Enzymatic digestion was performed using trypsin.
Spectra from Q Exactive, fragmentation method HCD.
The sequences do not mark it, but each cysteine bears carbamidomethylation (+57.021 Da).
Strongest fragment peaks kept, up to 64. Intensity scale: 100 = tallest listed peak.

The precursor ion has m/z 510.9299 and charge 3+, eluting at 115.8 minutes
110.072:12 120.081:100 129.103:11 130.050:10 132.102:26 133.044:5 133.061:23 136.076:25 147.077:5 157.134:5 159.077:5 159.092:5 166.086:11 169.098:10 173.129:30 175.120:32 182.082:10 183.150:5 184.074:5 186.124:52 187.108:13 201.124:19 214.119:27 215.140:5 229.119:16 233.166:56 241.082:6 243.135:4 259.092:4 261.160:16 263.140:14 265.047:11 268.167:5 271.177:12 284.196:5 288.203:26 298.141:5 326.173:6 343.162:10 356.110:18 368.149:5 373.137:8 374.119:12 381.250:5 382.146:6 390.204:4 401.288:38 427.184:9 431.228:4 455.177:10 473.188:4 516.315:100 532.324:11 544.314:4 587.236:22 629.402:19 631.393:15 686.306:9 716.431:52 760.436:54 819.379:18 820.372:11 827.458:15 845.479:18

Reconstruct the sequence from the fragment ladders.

The precursor's neutral mass is 1529.768 Da, given m/z 510.9299 and charge 3+.

y ladder (C-terminus first), start = water + proton (19.018):
y1 175.120: +156.102 = R
y2 288.203: +113.083 = L/I
y3 401.288: +113.085 = L/I
y4 516.315: +115.027 = D
y5 629.402: +113.087 = L/I
y6 716.431: +87.029 = S
y7 845.479: +129.048 = E
From: last y ion; to: whole peptide (MH+); difference: 685.30 = an unread stretch

b ions read from the N-terminal end; the starting point is a proton (1.007):
b2 214.119: +213.112 = tentatively G + R, or N + V, order unknown
b3 343.162: +129.043 = E
b5 587.236: +244.074 = tentatively D + E, or M(+15.99) + P, order unknown
b6 686.306: +99.070 = V

Reading, N- to C-terminus: [213.112]E[244.074]VESLDLLR (unresolved stretches are given as masses). Read L as L or I.

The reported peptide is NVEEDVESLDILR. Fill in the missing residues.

NV weighs 213.111, for the gap of 213.112.
ED weighs 244.070, for the gap of 244.074.
Peptide mass: 1529.757 Da (calculated).

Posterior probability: 99%
Peaks accounted for:
175.12	y1
186.12	a2
214.12	b2
271.18	y2-NH3
288.20	y2
343.16	b3
356.11	internal EED-H2O
374.12	internal EED
401.29	y3
455.18	b4-NH3
473.19	internal VEED
516.32	y4
587.24	b5
629.40	y5
686.31	b6
716.43	y6
827.46	y7-H2O
845.48	y7